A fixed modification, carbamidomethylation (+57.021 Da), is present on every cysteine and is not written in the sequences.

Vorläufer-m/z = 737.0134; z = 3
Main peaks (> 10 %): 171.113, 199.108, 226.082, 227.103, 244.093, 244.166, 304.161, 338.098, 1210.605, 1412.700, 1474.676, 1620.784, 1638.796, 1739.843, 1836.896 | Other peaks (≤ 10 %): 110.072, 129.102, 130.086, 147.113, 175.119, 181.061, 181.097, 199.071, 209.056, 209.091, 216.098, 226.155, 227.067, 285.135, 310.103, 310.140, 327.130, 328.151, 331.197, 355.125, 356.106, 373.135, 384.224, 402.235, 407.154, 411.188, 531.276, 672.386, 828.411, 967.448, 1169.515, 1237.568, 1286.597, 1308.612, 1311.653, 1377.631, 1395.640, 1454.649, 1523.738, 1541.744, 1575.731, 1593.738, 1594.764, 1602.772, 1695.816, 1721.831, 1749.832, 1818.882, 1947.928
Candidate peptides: {"ENEPTPETTPERPAEEASPK": "almost certain, 99%"}
Precursor error: +0.1 ppm | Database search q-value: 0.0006 | Source protein: Serine/threonine-protein phosphatase 4 regulatory subunit 2 (LOC118267653, A0A9R0EIX6) | Protein positions: 414-433 | Protein's organism: Spodoptera frugiperda
Annotated peaks:
147.113 y1
244.166 y2
331.197 y3
402.235 y4
531.276 y5
828.411 y8
1210.605 y11
1311.653 y12
1412.700 y13
1541.744 y14
1638.796 y15
1739.843 y16
1836.896 y17
244.093 b2
373.135 b3
129.102 y1-H2O
130.086 y1-NH3
226.155 y2-H2O
384.224 y4-H2O
1523.738 y14-H2O
1620.784 y15-H2O
1721.831 y16-H2O
1818.882 y17-H2O
1947.928 y18-H2O
226.082 b2-H2O
227.067 b2-NH3
355.125 b3-H2O
356.106 b3-NH3
216.098 a2
171.113 int(PT-CO)
181.097 int(PT-H2O)
199.108 int(PT)
209.091 int(EP-H2O)
227.103 int(EP)
310.140 int(EPT-H2O)
328.151 int(EPT)

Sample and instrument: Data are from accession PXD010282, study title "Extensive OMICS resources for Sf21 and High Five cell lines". Species in the dataset: Spodoptera frugiperda and Trichoplusia ni. Conditions of this sample: strain: Sf21; material: cells; extract: tryptic peptides, high pH reversed-phase prefractionated; method: MaxQuant Andromeda peak list, HCD FTMS. Protease for the digest: trypsin. Charge deconvolution was applied to those fragments whose charge was readable.